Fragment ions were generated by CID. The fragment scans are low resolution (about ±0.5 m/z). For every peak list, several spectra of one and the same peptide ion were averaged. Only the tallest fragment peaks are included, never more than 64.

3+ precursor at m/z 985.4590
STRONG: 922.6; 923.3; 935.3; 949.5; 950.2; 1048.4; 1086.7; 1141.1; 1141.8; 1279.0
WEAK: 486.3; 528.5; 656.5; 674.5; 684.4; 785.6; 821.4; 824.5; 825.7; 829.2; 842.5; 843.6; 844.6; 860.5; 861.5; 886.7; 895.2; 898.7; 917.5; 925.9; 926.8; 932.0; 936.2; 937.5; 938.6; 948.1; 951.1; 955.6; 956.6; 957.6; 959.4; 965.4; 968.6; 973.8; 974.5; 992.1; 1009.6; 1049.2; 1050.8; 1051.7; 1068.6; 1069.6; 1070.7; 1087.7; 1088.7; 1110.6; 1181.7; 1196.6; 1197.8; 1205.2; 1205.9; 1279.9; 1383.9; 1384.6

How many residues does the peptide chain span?
26 residues.

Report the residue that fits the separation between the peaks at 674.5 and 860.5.
The gap is 186.0, which matches tryptophan (W), residue mass 186.1.

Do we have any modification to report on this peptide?
Yes, the peptide carries carbamidomethylation on C22.

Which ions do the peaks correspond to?
922.6 = y7 | 829.2 = y15^2+ | 935.3 = y17^2+ +PD | 1048.4 = y19^2+ +LI | 1141.1 = y20^2+ +W | 1205.2 = y21^2+ +Q | 1279.0 = y22^2+ +F | 674.5 = b6 | 860.5 = b7 +W | 1086.7 = b9 +LI | 923.3 = b17^2+ | 842.5 = b7-18 | 955.6 = b8-18 | 1068.6 = b9-18 | 843.6 = b7-18 isotope | 861.5 = b7 isotope | 1087.7 = b9 isotope

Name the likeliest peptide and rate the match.
TSPIFQWLIPDSADTTATSTHC[Carbamidomethyl]AYDR
Match probability: 99%